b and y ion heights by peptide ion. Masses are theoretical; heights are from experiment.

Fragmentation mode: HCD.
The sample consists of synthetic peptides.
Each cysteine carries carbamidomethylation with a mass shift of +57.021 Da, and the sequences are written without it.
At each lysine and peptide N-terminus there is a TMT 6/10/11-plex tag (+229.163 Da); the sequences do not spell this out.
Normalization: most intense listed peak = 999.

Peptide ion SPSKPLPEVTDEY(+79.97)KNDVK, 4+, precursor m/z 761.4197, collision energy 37
317.2022	400	b1
376.2757	549	y1
429.7761	490	b4^2
475.3441	500	y2
478.3025	60	b5^2
501.2870	60	b3
531.3396	60	y5^2
534.8445	999	b6^2
590.3711	80	y3
647.8922	260	b8^2
652.8544	90	y6^2
697.4264	140	b9^2
704.4140	130	y4
717.3757	220	y7^2
747.9503	50	b10^2
774.8892	60	y8^2
780.4216	70	b14^3
805.4637	260	b11^2
825.4130	120	y9^2
856.7783	230	b16^3
858.5449	60	b4
869.9850	60	b12^2
874.9473	100	y10^2
889.8010	60	b17^3
909.4922	180	y17^3
987.9949	350	y12^2
1068.6818	80	b6
1093.0634	90	y14^2

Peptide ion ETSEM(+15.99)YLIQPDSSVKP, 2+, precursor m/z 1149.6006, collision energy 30
359.2128	150	b1
460.2605	150	b2
473.3285	360	y2
547.2925	50	b3
572.3969	80	y3
659.4290	90	y4
676.3351	150	b4
746.4610	400	y5
823.3705	90	b5
958.5406	899	y7
986.4338	220	b6
1086.5992	370	y8
1092.0690	999	b15^2
1099.5179	290	b7
1199.6833	270	y9
1212.6019	360	b8
1312.7673	150	y10
1340.6605	340	b9

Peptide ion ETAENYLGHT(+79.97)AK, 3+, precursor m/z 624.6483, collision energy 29
359.2128	90	b1
376.2757	749	y1
383.1965	759	y4^2
411.7072	999	y5^2
447.3128	989	y2
468.2493	300	y6^2
549.7809	110	y7^2
606.8024	120	y8^2
622.8091	659	b9^2
628.3268	250	y3
660.3402	280	b4
713.3161	260	b10^2
757.3661	100	y11^2
774.3831	829	b5
822.4072	260	y5
937.4465	609	b6
1050.5305	460	b7
1107.5520	500	b8

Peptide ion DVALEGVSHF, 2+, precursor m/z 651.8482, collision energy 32
166.0863	120	y1
303.1452	579	y2
345.1971	100	b1
390.1772	320	y3
444.2656	110	b2
489.2456	20	y4
515.3027	310	b3
546.2671	80	y5
569.3087	300	b9^2
628.3867	380	b4
675.3097	30	y6
757.4293	490	b5
788.3937	20	y7
814.4508	999	b6
859.4308	30	y8
913.5192	759	b7
958.4993	30	y9
1000.5513	979	b8